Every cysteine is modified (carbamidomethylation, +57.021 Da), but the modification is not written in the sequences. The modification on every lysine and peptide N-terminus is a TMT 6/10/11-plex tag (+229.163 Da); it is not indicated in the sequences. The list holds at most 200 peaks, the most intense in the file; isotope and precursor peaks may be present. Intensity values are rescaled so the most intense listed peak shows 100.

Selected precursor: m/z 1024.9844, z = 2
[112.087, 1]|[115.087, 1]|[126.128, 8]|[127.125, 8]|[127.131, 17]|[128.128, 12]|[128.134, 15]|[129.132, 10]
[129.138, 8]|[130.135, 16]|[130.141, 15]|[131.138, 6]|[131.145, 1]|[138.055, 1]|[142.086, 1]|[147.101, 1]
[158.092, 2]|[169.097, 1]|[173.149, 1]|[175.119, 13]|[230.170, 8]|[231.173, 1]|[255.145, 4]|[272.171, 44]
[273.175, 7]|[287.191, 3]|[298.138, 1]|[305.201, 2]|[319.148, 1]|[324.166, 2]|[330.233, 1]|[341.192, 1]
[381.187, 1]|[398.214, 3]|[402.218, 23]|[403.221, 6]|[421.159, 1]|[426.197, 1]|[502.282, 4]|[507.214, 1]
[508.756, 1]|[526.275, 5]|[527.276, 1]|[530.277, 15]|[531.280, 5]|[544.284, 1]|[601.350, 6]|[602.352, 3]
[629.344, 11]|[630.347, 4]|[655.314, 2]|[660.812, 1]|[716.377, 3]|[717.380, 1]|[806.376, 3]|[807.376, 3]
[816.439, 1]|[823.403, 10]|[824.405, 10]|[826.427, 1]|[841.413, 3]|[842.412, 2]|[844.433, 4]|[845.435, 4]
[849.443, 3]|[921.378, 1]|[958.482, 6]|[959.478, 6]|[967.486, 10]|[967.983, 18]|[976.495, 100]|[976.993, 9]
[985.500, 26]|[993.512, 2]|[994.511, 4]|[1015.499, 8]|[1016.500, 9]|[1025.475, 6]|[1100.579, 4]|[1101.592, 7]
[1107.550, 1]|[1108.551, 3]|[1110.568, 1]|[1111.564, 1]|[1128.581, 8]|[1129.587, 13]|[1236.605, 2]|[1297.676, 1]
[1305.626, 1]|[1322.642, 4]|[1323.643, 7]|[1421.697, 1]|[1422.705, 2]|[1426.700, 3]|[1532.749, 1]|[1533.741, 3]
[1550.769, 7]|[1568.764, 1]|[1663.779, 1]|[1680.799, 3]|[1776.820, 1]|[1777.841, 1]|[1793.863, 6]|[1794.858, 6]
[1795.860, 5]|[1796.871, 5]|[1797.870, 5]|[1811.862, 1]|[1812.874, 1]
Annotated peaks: [(175.119, "y1+"), (272.171, "y2+"), (921.378, "y8+"), (287.191, "b1+"), (402.218, "b2+"), (530.277, "b3+"), (629.344, "b4+"), (716.377, "b5+"), (844.433, "b6+"), (958.482, "b7+"), (1015.499, "b8+"), (1128.581, "b9+"), (158.092, "y1-NH3+"), (255.145, "y2-NH3+"), (341.192, "y3-H3PO4+"), (421.159, "y3-H2O+"), (398.214, "y4-H3PO4+"), (526.275, "y5-H3PO4+"), (655.314, "y6-H3PO4+"), (823.403, "y8-H3PO4+"), (993.512, "y10-H3PO4+"), (1107.550, "y11-H3PO4+"), (1322.642, "y13-H3PO4+"), (826.427, "b6-H2O+"), (1110.568, "b9-H2O+"), (502.282, "a3+"), (601.350, "a4+"), (816.439, "a6+"), (298.138, "int. PAE"), (426.197, "int. PAEQ"), (112.087, "imm(R-NH3)"), (230.170, "tag ion"), (126.128, "reporter"), (127.125, "reporter"), (127.131, "reporter"), (128.128, "reporter"), (128.134, "reporter"), (129.132, "reporter"), (129.138, "reporter"), (130.135, "reporter"), (130.141, "reporter"), (131.138, "reporter"), (131.145, "reporter"), (231.173, "tag ion M+1"), (273.175, "y2+ M+1"), (403.221, "b2+ M+1"), (527.276, "y5-H3PO4+ M+1"), (531.280, "b3+ M+1"), (602.352, "a4+ M+1"), (630.347, "b4+ M+1"), (717.380, "b5+ M+1"), (824.405, "y8-H3PO4+ M+1"), (845.435, "b6+ M+1"), (959.478, "b7+ M+1"), (1016.500, "b8+ M+1"), (1111.564, "b9-H2O+ M+1")]
Top candidate: GDQVSQNGLPAEQGS(+79.97)PR (prob. 0.99)
Modified residues: phosphorylation on S15 | Theoretical neutral mass: 2047.9527 Da | Error: +0.8 ppm | Matched intensity: 55% | From protein: Spectrin beta chain, non-erythrocytic 1 (Sptbn1, Q62261) | Position in protein: 2123-2139 | Taxon: Mus musculus | Neutral mass: 2047.954 Da

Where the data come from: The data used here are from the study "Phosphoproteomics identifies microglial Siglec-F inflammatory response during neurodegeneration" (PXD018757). The sample was obtained from Mus musculus. The sample: method: TMT labelled, phosphopeptide enrichment, LC-MS/MS. The protein sample was treated with trypsin for digestion. Precursor fragmentation: HCD.